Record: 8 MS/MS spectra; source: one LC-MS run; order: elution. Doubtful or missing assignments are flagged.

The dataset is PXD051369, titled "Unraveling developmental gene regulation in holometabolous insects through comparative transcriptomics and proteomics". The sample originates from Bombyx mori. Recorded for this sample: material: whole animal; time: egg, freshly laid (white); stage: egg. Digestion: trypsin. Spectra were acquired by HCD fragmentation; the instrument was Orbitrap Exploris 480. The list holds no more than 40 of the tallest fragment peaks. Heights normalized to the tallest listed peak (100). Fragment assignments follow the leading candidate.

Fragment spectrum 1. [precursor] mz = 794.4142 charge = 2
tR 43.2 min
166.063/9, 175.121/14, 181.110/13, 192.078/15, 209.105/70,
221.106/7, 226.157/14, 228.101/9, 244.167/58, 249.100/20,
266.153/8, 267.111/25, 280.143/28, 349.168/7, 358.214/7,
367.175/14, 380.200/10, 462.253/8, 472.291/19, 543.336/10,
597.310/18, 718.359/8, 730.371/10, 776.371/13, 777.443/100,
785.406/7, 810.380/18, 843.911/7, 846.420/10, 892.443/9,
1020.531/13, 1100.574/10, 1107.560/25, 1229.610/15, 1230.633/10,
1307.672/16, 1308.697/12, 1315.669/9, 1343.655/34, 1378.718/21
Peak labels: 175.121 -> y1; 472.291 -> y4; 777.443 -> y7; 1020.531 -> y10; 1107.560 -> y11; 1307.672 -> y13; 1378.718 -> y14; 209.105 -> b2; 280.143 -> b3; 367.175 -> b4; 810.380 -> b9; 358.214 -> y3-NH3; 349.168 -> b4-H2O; 462.253 -> b5-H2O; 181.110 -> a2
Sequences that fit: {"AHASLSGADPHAPLSR picked at isotope +1": "99%"}
Modifications: none
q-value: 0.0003
Protein: PX domain-containing protein (A0A8R2C8T5)
Protein positions: 296-311
Species: Bombyx mori

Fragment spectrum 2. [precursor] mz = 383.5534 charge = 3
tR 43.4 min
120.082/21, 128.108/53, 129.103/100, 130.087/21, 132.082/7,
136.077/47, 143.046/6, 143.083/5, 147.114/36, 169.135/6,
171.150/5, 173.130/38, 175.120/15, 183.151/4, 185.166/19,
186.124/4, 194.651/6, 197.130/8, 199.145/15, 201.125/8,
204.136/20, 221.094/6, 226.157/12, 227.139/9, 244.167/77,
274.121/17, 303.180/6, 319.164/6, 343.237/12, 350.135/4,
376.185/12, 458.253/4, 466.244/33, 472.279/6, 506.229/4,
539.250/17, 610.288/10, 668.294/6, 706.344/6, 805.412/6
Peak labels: 147.114 -> y1; 244.167 -> y2; 343.237 -> y3; 706.344 -> b6; 805.412 -> b7; 129.103 -> y1-H2O; 130.087 -> y1-NH3; 226.157 -> y2-H2O; 227.139 -> y2-NH3; 350.135 -> int. YGE; 136.077 -> imm. Y
Sequences that fit: {"VKYGEEVVPK picked at isotope +1": "90%"}
Modifications: none
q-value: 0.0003
Protein: Angiotensin-converting enzyme (B9X255)
Protein positions: 251-260
Species: Bombyx mori

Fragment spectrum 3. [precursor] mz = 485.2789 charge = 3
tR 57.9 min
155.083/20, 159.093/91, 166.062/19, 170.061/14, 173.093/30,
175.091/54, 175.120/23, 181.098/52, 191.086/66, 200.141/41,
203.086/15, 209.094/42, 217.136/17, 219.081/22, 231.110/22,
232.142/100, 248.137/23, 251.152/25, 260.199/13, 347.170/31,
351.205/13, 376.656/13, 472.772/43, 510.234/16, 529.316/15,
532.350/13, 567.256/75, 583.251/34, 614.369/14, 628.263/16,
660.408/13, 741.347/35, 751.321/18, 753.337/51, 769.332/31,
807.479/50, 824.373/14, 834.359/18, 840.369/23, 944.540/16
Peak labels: 260.199 -> y2; 532.350 -> y4; 660.408 -> y5; 807.479 -> y6; 944.540 -> y7; 472.772 -> y7++; 529.316 -> y8++; 614.369 -> y10++; 209.094 -> b2-H2O
Sequences that fit: {"EPAVIHFQSK[Carbamidomethyl]LK": "70%"}

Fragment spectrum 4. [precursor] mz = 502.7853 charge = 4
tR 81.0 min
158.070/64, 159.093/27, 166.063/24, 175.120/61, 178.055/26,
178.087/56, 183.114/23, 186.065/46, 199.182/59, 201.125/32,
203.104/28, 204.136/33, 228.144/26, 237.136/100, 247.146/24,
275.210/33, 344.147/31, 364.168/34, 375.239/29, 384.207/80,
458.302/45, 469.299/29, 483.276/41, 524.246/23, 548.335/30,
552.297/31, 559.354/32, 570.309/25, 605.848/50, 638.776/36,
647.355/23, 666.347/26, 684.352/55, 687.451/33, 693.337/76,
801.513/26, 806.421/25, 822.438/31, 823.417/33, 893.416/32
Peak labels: 275.210 -> y2; 687.451 -> y6; 469.299 -> y8++; 548.335 -> y10++; 605.848 -> y11++; 237.136 -> b2; 384.207 -> b3; 483.276 -> b4; 570.309 -> b5; 684.352 -> b6; 552.297 -> b5-H2O; 666.347 -> b6-H2O
Sequences that fit: {"VHFVSNIDGTHLAEVLKK picked at isotope +1": "99%"}
Modifications: none
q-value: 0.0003
Protein: Glucose-6-phosphate isomerase (778462, Q2F5I6)
Protein positions: 184-201
Species: Bombyx mori

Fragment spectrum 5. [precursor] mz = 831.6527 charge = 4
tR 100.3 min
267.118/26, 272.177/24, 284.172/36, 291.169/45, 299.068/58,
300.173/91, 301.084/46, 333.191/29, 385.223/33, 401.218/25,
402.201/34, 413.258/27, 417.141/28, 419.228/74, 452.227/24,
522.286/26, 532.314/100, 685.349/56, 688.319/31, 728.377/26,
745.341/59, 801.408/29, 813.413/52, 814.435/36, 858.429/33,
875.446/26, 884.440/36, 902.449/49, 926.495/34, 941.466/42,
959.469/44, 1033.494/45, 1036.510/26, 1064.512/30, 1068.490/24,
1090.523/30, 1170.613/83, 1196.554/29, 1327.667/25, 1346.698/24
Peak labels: 284.172 -> y2; 385.223 -> y3; 522.286 -> y4; 685.349 -> y5; 813.413 -> y6; 926.495 -> y7; 1170.613 -> y9; 1064.512 -> y16++; 688.319 -> b6; 801.408 -> b7; 902.449 -> b8; 1033.494 -> b9; 1196.554 -> b10; 884.440 -> b8-H2O; 1068.490 -> b17-H2O++; 417.141 -> int. WDD
Sequences that fit: {"KITDDDLTMYWDDVK[Carbamidomethyl]EQPFLQYHTHK": "25%"}

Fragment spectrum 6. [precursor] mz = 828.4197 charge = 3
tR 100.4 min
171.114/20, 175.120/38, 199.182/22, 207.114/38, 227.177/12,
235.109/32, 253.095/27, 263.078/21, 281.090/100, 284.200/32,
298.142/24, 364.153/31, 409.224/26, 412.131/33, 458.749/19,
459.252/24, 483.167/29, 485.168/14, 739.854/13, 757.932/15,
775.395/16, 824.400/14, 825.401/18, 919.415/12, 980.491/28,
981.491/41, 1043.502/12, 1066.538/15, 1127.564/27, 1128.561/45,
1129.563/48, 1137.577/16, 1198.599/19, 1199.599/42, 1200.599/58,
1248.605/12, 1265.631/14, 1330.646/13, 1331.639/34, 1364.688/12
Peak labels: 1066.538 -> y10; 1137.577 -> y11; 1265.631 -> y12; 1364.688 -> y13; 1043.502 -> y19++; 171.114 -> b2; 284.200 -> b3; 1248.605 -> y12-NH3
Sequences that fit: {"LGLLDDC[Carbamidomethyl]FALVQAGHTHTADSLK picked at isotope +1": "90%"}
Modifications: carbamidomethylation on C7
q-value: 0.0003
Protein: Aminopeptidase (101743240, I3VR81)
Protein positions: 648-670
Species: Bombyx mori

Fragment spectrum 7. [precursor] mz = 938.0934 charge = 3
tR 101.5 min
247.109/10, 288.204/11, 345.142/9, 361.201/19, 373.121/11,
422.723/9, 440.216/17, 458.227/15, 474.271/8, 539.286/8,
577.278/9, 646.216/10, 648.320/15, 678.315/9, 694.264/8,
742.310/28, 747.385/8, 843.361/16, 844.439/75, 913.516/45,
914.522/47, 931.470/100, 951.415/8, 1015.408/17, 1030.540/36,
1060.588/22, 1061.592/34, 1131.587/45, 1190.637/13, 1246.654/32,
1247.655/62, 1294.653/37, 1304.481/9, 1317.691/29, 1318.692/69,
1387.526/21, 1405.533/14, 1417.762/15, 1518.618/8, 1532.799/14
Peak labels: 361.201 -> y2; 577.278 -> y4; 648.320 -> y5; 747.385 -> y6; 844.439 -> y7; 422.723 -> y7++; 931.470 -> y8; 1030.540 -> y9; 1131.587 -> y10; 1294.653 -> y11; 742.310 -> b6; 843.361 -> b7; 1015.408 -> b9; 1304.481 -> b11; 1405.533 -> b12; 1518.618 -> b13; 678.315 -> b6-CH4SO; 951.415 -> b9-CH4SO; 1387.526 -> b12-H2O; 694.264 -> b12-H2O++
Sequences that fit: {"KM[Oxidation]ETDVTGDC[Carbamidomethyl]ETLYTVSPVASEWR plus a sodium ion in place of a proton (+21.982 Da), site not determined": "90%"}

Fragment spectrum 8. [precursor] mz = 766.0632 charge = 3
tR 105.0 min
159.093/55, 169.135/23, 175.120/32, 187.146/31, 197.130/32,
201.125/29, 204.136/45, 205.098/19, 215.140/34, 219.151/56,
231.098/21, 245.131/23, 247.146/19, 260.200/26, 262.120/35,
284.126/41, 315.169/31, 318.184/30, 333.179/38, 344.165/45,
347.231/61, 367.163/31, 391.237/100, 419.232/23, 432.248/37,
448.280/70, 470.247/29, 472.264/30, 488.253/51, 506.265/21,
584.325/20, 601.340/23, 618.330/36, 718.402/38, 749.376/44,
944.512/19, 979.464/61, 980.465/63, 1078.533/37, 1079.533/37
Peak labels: 204.136 -> y2; 333.179 -> y3; 432.248 -> y4; 618.330 -> y5; 749.376 -> y6; 979.464 -> y8; 1078.533 -> y9; 247.146 -> b2; 718.402 -> b6; 315.169 -> y3-H2O; 219.151 -> a2; 284.126 -> int. PGE; 344.165 -> int. PVM[Oxidation]; 472.264 -> int. KPVM[Oxidation]; 159.093 -> imm. W; 980.465 -> y8 13C; 1079.533 -> y9 13C
Sequences that fit: {"FVKPVM[Oxidation]PGETLVTEMWVEGK picked at isotope +3": "85%", "FVKP[Oxidation]VMPGETLVTEMWVEGK picked at isotope +3": "5%"}
The fragments leave the site open.
Modifications: oxidation on M6
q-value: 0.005
Protein: Peroxisomal multifunctional enzyme type 2 (101745499, A0A8R2AN00)
Protein positions: 546-565
Species: Bombyx mori